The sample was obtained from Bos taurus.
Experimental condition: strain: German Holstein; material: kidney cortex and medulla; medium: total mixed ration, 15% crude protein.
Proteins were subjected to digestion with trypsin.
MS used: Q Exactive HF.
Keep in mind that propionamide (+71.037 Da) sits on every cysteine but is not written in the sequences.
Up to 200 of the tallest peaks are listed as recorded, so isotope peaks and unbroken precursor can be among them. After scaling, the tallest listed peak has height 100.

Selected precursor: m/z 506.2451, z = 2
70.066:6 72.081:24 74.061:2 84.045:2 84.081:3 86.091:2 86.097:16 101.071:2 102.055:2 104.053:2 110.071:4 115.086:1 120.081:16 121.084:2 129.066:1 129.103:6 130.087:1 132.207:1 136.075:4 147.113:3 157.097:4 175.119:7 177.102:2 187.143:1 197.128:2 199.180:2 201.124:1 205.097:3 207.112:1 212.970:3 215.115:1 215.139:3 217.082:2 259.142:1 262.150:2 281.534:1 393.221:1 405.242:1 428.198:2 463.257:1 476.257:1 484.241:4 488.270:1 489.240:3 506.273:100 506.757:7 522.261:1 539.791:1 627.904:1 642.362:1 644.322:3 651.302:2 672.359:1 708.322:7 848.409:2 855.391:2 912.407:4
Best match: VGFGEEM[Oxidation]VK
Est. probability: 0.99
PTMs: oxidation on M7; Molecular formula: C44H70N10O15S; Calculated monoisotopic mass: 1010.4743 Da; Precursor mass error: +1.3 ppm; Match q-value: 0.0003; Measured neutral mass: 1010.476 Da; Order not shown by the fragments: M7-V8
Peaks accounted for: 72.081 is Imm-V, 84.045 is Imm-E-H2O, 84.081 is Imm-K-NH3, 102.055 is Imm-E, 104.053 is Imm-M, 120.081 is Imm-F, 121.084 is Imm-F isotope, 129.103 is a2, 130.087 is y1-NH3, 147.113 is y1, 157.097 is b2, 177.102 is GF-CO internal, 205.097 is GF internal, 393.221 is y3, 428.198 is y7++, 522.261 is y4, 644.322 is y6-CH4SO, 651.302 is y5, 708.322 is y6, 848.409 is y8-CH4SO, 855.391 is y7, 912.407 is y8